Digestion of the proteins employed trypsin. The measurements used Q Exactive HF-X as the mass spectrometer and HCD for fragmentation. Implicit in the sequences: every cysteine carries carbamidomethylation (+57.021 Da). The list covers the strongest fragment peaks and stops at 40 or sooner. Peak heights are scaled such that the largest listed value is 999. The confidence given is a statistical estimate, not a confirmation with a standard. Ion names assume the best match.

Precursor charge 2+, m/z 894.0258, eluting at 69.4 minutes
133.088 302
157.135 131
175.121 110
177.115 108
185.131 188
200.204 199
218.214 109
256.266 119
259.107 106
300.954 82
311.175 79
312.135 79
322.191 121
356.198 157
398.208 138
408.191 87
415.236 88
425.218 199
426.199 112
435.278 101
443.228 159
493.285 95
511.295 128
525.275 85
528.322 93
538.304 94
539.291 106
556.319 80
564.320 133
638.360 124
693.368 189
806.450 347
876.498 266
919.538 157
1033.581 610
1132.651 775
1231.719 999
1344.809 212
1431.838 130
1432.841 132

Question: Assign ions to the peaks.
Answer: 175.121: y1+ +R, 322.191: y2+ +F, 435.278: y3+ +I, 564.320: y4+ +E, 693.368: y5+ +E, 806.450: y6+ +L, 919.538: y7+ +I, 1033.581: y8+ +N, 1132.651: y9+ +V, 1231.719: y10+ +V, 1344.809: y11+ +I, 1431.838: y12+ +S, 185.131: b2+ +LA, 356.198: b4+ +GN, 443.228: b5+ +S, 556.319: b6+ +I, 425.218: b5-H2O+, 426.199: b5-NH3+, 538.304: b6-H2O+, 539.291: b6-NH3+, 638.360: b7-NH3+, 157.135: a2+, 415.236: a5+, 528.322: a6+, 259.107: int. GNS, 1432.841: y12+ M+1

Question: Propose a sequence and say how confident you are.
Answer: LAGNSIVVNILEEIFR [highly likely, 90%]

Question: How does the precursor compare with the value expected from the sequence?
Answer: Theory gives m/z 894.0067; the error is then +21.3 ppm.

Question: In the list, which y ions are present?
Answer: y1, y2, y3, y4, y5, y6, y7, y8, y9, y10, y11 and y12.